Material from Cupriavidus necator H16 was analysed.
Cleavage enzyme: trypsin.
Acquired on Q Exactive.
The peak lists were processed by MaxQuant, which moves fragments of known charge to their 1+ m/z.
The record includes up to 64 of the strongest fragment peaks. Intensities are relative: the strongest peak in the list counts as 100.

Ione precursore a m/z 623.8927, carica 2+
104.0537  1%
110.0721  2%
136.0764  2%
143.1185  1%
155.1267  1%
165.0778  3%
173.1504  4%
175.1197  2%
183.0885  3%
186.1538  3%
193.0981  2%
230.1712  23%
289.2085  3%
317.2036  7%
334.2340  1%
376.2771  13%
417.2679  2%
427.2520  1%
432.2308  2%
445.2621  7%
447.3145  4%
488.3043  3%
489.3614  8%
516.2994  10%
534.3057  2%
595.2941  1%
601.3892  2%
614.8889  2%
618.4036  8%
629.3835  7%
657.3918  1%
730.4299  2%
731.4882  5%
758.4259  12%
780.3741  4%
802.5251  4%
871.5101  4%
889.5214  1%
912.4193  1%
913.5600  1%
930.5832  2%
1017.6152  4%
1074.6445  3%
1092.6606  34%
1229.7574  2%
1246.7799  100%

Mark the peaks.
376.2771 y1 | 489.3614 y2 | 618.4036 y3 | 731.4882 y4 | 802.5251 y5 | 930.5832 y6 | 317.2036 b1 | 445.2621 b2 | 516.2994 b3 | 629.3835 b4 | 758.4259 b5 | 871.5101 b6 | 913.5600 y6-NH3 | 427.2520 b2-H2O | 289.2085 a1 | 417.2679 a2 | 488.3043 a3 | 601.3892 a4 | 730.4299 a5 | 614.8889 p-H2O^2+ | 1246.7799 p | 230.1712 whole tag

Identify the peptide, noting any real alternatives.
[+229.1629]-SQAIEIK[+229.1629]
P(correct): 99%

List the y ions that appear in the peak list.
y1, y2, y3, y4, y5 and y6.

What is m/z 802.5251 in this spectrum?
The ion y5 gives the peak at m/z 802.5251; it corresponds to the last 5 residues (AIEIK), charge 1+.